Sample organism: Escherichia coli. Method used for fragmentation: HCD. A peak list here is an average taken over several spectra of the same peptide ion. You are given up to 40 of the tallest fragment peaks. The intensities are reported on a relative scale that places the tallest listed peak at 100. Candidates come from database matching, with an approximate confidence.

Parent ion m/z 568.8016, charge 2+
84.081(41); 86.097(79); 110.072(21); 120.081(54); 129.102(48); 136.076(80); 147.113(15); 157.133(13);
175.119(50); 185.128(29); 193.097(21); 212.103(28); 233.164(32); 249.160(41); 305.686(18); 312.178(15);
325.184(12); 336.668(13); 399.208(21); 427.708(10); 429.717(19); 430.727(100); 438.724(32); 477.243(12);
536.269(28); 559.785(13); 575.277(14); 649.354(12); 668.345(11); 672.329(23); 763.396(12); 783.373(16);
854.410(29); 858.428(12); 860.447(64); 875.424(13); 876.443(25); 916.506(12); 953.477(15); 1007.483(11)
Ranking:
1. FL[Oxidation]PNLHSHR (confidence 99%)
Mods: oxidation on L2; Chemical formula: C51H77N17O13; Bonds covered: 7 of 8; From protein: Large ribosomal subunit protein bL28 (rpmB, P0A7M2); Residues: 29-37
Annotation:
86.097 immonium L/I
110.072 immonium H
120.081 immonium F
175.119 y1
212.103 internal-PN
249.160 a2
312.178 y2
325.184 y5(2+)
399.208 y3
430.727 y7(2+)
536.269 y4
649.354 y5
763.396 y6
860.447 y7